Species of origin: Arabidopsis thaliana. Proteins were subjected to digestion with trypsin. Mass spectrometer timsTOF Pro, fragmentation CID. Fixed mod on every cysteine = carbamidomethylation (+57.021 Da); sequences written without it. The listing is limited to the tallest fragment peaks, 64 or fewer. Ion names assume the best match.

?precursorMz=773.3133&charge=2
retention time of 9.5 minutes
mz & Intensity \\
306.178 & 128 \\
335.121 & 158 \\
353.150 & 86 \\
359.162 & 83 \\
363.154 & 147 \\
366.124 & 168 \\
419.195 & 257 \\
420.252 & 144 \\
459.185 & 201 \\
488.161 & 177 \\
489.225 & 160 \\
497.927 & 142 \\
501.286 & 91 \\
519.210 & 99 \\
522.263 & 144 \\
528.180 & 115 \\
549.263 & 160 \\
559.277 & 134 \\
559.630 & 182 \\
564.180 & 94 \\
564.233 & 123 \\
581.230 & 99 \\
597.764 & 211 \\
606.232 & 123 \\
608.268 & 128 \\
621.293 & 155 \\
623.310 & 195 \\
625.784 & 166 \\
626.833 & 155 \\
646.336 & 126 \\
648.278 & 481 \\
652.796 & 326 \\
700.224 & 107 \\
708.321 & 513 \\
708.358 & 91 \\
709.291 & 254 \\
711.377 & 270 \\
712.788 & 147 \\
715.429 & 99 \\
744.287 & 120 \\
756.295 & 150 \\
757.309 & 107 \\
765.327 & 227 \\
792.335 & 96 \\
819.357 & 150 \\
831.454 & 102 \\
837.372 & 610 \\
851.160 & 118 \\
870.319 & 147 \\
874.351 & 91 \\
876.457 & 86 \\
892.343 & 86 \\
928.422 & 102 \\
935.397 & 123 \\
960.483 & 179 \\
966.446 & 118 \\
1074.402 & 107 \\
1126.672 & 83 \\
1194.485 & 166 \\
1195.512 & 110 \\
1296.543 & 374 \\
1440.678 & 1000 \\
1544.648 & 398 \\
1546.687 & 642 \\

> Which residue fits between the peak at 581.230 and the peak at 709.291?
The difference is 128.061, which corresponds to glutamine (Q), residue mass 128.059.

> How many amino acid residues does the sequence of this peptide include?
Its length is 13 residues.

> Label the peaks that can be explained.
y7 (837.372) | y6 (708.321) | y11++ (648.278) | y3 (419.195) | b6 (709.291) | y10++ (597.764) | y5 (621.293) | y7-H2O (819.357) | b5 (581.230)

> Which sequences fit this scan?
SYTDNQESTTDER
Confidence in the match: 99%
Runners-up: none close

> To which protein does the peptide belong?
Mitochondrial Rho GTPase 1 (MIRO1, Q8RXF8), residues 453 to 465; number of other genes with the same peptide: 2.